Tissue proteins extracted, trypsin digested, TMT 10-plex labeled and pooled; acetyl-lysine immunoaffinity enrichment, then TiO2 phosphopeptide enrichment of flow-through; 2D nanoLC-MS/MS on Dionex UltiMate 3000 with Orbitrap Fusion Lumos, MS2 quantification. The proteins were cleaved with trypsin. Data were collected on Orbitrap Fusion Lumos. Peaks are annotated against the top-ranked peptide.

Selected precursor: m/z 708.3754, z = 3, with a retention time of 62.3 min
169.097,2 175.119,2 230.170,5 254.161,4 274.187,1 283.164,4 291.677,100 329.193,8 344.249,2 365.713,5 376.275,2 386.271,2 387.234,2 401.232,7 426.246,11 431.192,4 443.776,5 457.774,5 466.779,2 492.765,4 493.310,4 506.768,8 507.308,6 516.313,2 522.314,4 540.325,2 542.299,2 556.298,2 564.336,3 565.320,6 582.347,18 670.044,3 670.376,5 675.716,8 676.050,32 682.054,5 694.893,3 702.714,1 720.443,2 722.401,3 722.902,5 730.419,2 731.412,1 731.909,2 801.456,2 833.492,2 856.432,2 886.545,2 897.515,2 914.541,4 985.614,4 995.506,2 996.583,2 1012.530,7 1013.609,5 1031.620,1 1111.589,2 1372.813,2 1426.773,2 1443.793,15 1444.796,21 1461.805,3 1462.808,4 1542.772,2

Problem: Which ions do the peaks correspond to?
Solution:
ion	m/z
y1	175.119
y3	329.193
y5	582.347
y5²⁺	291.677
b1	386.271
b6²⁺	506.768
b7	1111.589
b7²⁺	556.298
y5-NH3	565.320
y5-NH3²⁺	283.164
b4-H3PO4	730.419
b4-H3PO4²⁺	365.713
b5-H3PO4	801.456
b5-H3PO4²⁺	401.232
b6-H3PO4	914.541
b6-H3PO4²⁺	457.774
b7-H3PO4	1013.609
b7-H3PO4²⁺	507.308
b11-H3PO4	1443.793
b11-H3PO4²⁺	722.401
precursor-H3PO4³⁺	675.716
int PA	169.097
int PR	254.161
int PAFD	431.192
whole tag	230.170
b11-H3PO4²⁺ 13C	722.902
b11-H3PO4 13C	1444.796

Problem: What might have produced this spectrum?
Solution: (tmt)-RQFS(ph)ALVPAFDPRPGR (confidence 99%)

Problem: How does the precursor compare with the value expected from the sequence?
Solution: The error is +0.2 ppm, given a calculated m/z of 708.3753.

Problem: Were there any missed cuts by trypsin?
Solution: 1 left uncut: after R1.

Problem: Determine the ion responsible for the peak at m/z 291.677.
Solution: Ion y5²⁺ is the peak at m/z 291.677: the last 5 residues (PRPGR), charge 2+.